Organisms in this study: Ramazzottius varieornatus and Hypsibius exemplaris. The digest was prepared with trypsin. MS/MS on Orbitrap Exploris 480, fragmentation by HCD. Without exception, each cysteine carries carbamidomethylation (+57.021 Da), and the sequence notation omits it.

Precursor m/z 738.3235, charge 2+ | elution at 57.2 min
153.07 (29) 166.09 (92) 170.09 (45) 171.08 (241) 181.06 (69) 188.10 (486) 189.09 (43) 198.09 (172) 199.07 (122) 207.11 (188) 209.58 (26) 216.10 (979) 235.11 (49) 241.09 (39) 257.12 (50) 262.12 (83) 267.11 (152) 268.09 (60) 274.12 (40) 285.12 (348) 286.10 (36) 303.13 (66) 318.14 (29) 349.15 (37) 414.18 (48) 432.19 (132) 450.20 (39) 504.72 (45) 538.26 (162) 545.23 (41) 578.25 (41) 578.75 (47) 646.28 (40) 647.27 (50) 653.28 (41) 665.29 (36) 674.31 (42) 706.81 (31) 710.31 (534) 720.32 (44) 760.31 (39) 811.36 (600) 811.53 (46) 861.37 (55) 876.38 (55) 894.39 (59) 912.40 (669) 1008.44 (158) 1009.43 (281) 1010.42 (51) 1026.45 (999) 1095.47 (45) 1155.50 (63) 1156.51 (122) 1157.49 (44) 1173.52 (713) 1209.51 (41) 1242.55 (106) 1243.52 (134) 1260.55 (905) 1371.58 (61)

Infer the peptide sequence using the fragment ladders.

Precursor m/z = 738.3235, charge = 2+, neutral mass = 1474.632 Da.

Series: y; read from: C-terminus; start: water plus a proton (19.018):
y1 166.09: +147.07 = F
y ion 538.26: +372.17 = a gap consistent with W + W
y ion 653.28: +115.02 = D
y ion 710.31: +57.03 = G
y ion 811.36: +101.05 = T
y ion 912.40: +101.04 = T
y ion 1026.45: +114.05 = N
y ion 1173.52: +147.07 = F
y ion 1260.55: +87.03 = S
The last y ion falls 215.09 short of MH+, which corresponds to maybe N + T, or Q + S; order not shown

b-ion ladder, read starting at the N-terminus, from a single proton (1.007):
b2 216.10: +215.09 = maybe N + T, or Q + S; order not shown
b3 303.13: +87.03 = S
b4 450.20: +147.07 = F
b6 665.29: +215.09 = maybe N + T, or Q + S; order not shown
b ion 1209.51: +544.22 = a stretch of undetermined residues
End of the b ladder to MH+ - H2O: 248.12 = maybe F + T; order not shown

Across the two ladders, b 1209.51 to the complement of y 538.26: 271.12 = maybe D + R; order not shown
Across the two ladders, b 1209.51 to the complement of y 166.09: 101.05 = T

Combined: [gap 215.09]SFNTTGD[gap 271.12]TF. These steps give only the mass of each gap.

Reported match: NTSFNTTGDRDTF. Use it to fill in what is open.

215.09 Da is NT, whose residues add up to 215.091.
271.12 Da is RD, whose residues add up to 271.128.
Its calculated mass is 1474.632 Da, and the precursor gives 1474.632.

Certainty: 0.99
Identified fragments: y9 at 1026.45, b2 at 216.10, y11 at 1260.55, y10 at 1173.52, y8 at 912.40, y7 at 811.36, y6 at 710.31, a2 at 188.10, b3-H2O at 285.12, y9-NH3 at 1009.43, internal-TS-H2O at 171.08, internal-SF-CO at 207.11, b2-H2O at 198.09, y4 at 538.26, y9-H2O at 1008.44, y11-NH3 at 1243.52, b4-H2O at 432.19, b2-NH3 at 199.07, y11-H2O at 1242.55, y1 at 166.09, internal-FN at 262.12, b3 at 303.13, y10-H2O at 1155.50, y8-H2O at 894.39, b6-H2O at 647.27, internal-SF at 235.11, y10-NH3++ at 578.75, y9-H2O++ at 504.72, internal-TS at 189.09, b11 at 1209.51, y5 at 653.28, b4 at 450.20, internal-SFN at 349.15, b6 at 665.29, b3-NH3 at 286.10